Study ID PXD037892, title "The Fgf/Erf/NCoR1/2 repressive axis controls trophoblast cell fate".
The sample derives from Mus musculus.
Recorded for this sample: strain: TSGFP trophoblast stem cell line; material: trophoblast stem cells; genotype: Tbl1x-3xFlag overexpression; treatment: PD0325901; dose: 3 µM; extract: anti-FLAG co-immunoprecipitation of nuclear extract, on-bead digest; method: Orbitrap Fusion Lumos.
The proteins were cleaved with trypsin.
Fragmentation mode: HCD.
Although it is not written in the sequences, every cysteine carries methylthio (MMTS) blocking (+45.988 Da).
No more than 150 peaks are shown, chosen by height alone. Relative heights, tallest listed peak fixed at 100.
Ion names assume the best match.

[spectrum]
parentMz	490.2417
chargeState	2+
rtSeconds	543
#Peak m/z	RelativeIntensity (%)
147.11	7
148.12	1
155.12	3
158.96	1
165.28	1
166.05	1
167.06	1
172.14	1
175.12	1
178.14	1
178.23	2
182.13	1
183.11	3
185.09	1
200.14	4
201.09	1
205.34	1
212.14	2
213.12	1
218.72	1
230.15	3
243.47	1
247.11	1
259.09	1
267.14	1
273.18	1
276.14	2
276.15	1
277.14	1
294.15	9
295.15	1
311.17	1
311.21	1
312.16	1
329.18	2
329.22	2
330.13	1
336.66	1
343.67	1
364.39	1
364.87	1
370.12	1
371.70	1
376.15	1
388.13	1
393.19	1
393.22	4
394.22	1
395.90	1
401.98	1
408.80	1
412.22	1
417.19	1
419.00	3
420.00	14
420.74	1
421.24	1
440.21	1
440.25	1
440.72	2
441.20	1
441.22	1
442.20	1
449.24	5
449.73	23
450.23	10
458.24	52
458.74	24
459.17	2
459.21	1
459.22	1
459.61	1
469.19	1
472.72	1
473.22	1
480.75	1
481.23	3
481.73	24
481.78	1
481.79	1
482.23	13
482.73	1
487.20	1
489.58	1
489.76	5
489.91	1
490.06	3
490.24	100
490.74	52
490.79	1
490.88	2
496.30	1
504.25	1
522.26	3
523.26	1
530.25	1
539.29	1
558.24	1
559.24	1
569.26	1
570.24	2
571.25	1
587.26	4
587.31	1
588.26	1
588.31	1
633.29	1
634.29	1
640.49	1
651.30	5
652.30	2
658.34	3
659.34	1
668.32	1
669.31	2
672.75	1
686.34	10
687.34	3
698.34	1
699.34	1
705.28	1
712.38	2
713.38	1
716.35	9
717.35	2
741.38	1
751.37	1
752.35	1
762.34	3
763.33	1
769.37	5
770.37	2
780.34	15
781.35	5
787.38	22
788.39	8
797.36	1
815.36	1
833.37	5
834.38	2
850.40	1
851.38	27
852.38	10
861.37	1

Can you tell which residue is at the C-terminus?
That is lysine (K).

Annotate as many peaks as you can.
147.11  y1
148.12  y1 isotope
172.14  a2
182.13  b2-H2O
183.11  b2-NH3
200.14  b2
201.09  int. AE
230.15  y2-CH4SO
247.11  int. VM[Oxidation]
259.09  int. EE
276.14  y2-H2O
277.14  y2-H2O isotope
294.15  y2
295.15  y2 isotope
311.17  b3-H2O
312.16  b3-NH3
329.18  b3
329.22  y3-CH4SO
330.13  int. AEE
343.67  b6^2+
370.12  int. EEE-H2O
376.15  int. EVM[Oxidation]
388.13  int. EEE
393.22  y3
394.22  y3 isotope
417.19  b7^2+
440.21  b4-H2O
441.20  b4-NH3
442.20  b4-NH3 isotope
458.24  precursor-CH4SO^2+
458.74  precursor-CH4SO^2+ isotope
459.17  int. AEEE
481.23  precursor-H2O^2+
481.73  precursor-NH3^2+
482.23  precursor-NH3^2+ isotope
482.73  precursor-NH3^2+ 2nd isotope
487.20  int. EEEV
490.24  precursor^2+
490.74  precursor^2+ isotope
504.25  y4-H2O
522.26  y4
523.26  y4 isotope
569.26  b5-H2O
570.24  b5-NH3
571.25  b5-NH3 isotope
587.26  b5
587.31  y5-CH4SO
588.26  b5 isotope
588.31  y5-CH4SO isotope
633.29  y5-H2O
634.29  y5-H2O isotope
651.30  y5
652.30  y5 isotope
658.34  a6
659.34  a6 isotope
668.32  b6-H2O
669.31  b6-NH3
686.34  b6
687.34  b6 isotope
716.35  y6-CH4SO
717.35  y6-CH4SO isotope
762.34  y6-H2O
769.37  b7-CH4SO
770.37  b7-CH4SO isotope
780.34  y6
781.35  y6 isotope
787.38  y7-CH4SO
788.39  y7-CH4SO isotope
815.36  b7-H2O
833.37  b7
834.38  b7 isotope
851.38  y7
852.38  y7 isotope

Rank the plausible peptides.
KAEEEVM[Oxidation]K, firm

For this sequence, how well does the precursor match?
Error -0.4 ppm vs. calculated m/z 490.2419.

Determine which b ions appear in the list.
b2, b3, b5, b6 and b7.

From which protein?
Telomere-associated protein RIF1 (Rif1, Q6PR54), residues 1575 to 1582.